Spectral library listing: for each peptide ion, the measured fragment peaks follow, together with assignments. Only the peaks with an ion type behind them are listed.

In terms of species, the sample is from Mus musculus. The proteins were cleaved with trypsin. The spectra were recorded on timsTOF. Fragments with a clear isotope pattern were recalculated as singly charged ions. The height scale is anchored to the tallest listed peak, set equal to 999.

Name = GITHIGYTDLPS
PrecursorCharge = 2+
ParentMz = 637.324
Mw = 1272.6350
m/z rel_int assignment
110.072 112 immonium H
136.076 145 immonium Y
143.118 90 a2
171.113 40 b2
185.092 41 y2-H2O
203.103 999 y2
409.220 94 b4
494.310 45 a5
522.307 94 b5
579.327 29 b6
742.388 39 b7
940.459 26 b9-H2O
958.464 237 b9
1043.550 39 a10
1071.552 109 b10
ID confidence: 99%

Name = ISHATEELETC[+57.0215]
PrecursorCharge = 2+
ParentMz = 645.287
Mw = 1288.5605
m/z rel_int assignment
102.055 220 immonium E
110.072 323 immonium H
133.043 191 immonium C(cam)
173.128 53 a2
179.048 999 y1
201.123 57 b2
209.105 70 internal HA
215.139 162 internal EL-CO
243.134 129 internal EL
262.085 69 y2-H2O
280.096 677 y2
320.172 50 b3-H2O
338.181 84 b3
391.128 50 y3-H2O
409.220 97 b4
510.268 61 b5
639.311 80 b6
750.344 48 b7-H2O
768.351 306 b7
881.435 161 b8
1010.479 99 b9
ID confidence: 99%